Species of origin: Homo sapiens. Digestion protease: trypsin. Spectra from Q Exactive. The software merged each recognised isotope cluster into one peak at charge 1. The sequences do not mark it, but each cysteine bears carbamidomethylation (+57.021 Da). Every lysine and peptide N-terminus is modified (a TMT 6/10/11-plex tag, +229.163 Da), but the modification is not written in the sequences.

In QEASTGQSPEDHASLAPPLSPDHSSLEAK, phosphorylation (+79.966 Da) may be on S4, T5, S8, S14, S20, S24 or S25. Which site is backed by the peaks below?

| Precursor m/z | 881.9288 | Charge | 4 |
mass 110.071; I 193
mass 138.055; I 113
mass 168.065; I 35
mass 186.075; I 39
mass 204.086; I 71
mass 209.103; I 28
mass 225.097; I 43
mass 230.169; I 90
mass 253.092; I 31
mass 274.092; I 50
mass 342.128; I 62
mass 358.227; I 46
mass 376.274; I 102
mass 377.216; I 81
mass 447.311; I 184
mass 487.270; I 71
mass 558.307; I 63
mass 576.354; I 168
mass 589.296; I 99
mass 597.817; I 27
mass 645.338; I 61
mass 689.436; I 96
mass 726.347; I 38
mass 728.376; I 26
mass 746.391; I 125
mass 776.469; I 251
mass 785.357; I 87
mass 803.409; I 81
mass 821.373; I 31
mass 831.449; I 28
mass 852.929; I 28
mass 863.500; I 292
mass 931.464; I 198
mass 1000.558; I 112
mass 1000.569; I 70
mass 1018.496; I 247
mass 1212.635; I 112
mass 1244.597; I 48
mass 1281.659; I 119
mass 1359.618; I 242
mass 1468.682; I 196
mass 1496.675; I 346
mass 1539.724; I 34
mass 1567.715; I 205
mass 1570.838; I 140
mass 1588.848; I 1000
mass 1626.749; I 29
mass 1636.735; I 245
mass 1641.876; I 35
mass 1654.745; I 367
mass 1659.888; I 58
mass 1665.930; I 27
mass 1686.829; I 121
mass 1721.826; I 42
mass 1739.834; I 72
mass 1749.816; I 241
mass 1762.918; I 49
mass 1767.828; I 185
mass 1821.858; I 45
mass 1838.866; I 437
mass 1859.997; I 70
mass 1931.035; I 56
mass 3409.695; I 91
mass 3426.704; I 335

y6 at 863.500, y7 at 1000.558 and y9 at 1212.635 will fit S20 but will not fit S24. A fit to y5 at 776.469, y6 at 863.500 and y9 at 1212.635 is obtained with S20 and not with S25. b14 at 1654.745, b15 at 1767.828 and b16 at 1838.866 can be matched with the modification on S20, but not with it on S14. Result: site S20, QEASTGQSPEDHASLAPPLS(ph)PDHSSLEAK.

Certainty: 99%
Ions assigned: 1588.85 is y13-H3PO4, 1838.87 is b16, 1654.75 is b14, 1496.68 is b12, 863.50 is y6, 776.47 is y5, 1018.50 is b8, 1636.74 is b14-H2O, 1359.62 is b11, 1749.82 is b15-H2O, 1567.72 is b13, 931.46 is b7, 1468.68 is a12, 110.07 is imm. H, 1767.83 is b15, 447.31 is y2, 576.35 is y3, 746.39 is b5, 1686.83 is y13, 1281.66 is y10-H3PO4, 1212.64 is y9, 1000.56 is y7, 376.27 is y1, 689.44 is y4, 230.17 is cleaved tag, 803.41 is b6, 1739.83 is a15, 487.27 is b2, 1860.00 is y16-H3PO4, 558.31 is b3, 342.13 is int. PED, 645.34 is b4, 1659.89 is y14-H3PO4, 1931.04 is y17-H3PO4, 1244.60 is b10, 358.23 is b1, 225.10 is int. HS, 1539.72 is a13, 253.09 is int. DH, 1626.75 is a14, 209.10 is int. HA, 597.82 is y9-H2O^2+, 728.38 is b5-H2O